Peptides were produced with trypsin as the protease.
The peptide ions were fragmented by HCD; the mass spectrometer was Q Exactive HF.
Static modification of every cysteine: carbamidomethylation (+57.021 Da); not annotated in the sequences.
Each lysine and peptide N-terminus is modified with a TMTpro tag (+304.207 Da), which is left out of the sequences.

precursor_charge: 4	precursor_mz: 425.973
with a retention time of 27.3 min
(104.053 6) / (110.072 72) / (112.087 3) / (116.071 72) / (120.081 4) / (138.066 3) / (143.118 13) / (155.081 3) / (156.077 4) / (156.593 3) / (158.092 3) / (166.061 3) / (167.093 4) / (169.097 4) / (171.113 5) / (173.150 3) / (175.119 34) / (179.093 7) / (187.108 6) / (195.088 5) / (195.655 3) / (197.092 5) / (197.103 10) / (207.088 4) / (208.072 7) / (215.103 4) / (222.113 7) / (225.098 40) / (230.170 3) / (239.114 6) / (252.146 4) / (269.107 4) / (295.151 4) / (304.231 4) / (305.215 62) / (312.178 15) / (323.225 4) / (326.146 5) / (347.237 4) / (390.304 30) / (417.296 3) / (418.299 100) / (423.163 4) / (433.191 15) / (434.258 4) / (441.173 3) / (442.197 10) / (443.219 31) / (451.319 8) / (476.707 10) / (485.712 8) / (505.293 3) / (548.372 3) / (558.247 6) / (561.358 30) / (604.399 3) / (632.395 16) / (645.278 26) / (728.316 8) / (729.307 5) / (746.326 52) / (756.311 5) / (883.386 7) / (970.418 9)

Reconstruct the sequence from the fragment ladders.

Precursor at m/z 425.973 and 4+, hence neutral mass 1699.863 Da.

We read the y series from the C-terminus, starting from water plus a proton (19.018):
y1 175.119: +156.101 = R
y2 312.178: +137.059 = H
y3 443.219: +131.041 = M
y4 558.247: +115.028 = D
y5 645.278: +87.031 = S
y6 746.326: +101.048 = T
y7 883.386: +137.060 = H
y8 970.418: +87.032 = S
Gap between the last y ion and the whole peptide (MH+): 730.45 = a gap of unknown composition

b ladder (N-terminus first), start = proton (1.007):
b1 418.299: +417.292 = L/I with the terminal +304.21
b2 561.358: +143.059 = E(+14.02)
b3 632.395: +71.037 = A

Given the precursor mass, the b ion at 632.395 and the y ion at 970.418 break bonds that are 99.06 apart: V

The peptide in the match is LE[Methyl]AVSHTSDMHR, at 1699.864 Da by calculation. Telling L from I takes more than these masses.

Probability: 0.90
Ions assigned:
175.12: y1
312.18: y2
156.59: y2^2
443.22: y3
222.11: y3^2
558.25: y4
645.28: y5
746.33: y6
883.39: y7
442.20: y7^2
970.42: y8
485.71: y8^2
418.30: b1
561.36: b2
632.40: b3
158.09: y1-NH3
295.15: y2-NH3
728.32: y6-H2O
433.19: y7-H2O^2
476.71: y8-H2O^2
390.30: a1
604.40: a3
143.12: internal AV-CO
169.10: internal VS-H2O
171.11: internal AV
187.11: internal VS
197.09: internal E[Methyl]A-H2O
197.10: internal SH-CO
207.09: internal SH-H2O
215.10: internal E[Methyl]A
225.10: internal SH
239.11: internal HT
269.11: internal MH
326.15: internal SHT
441.17: internal HTSD
104.05: immonium M
110.07: immonium H
112.09: immonium R-NH3
305.22: whole tag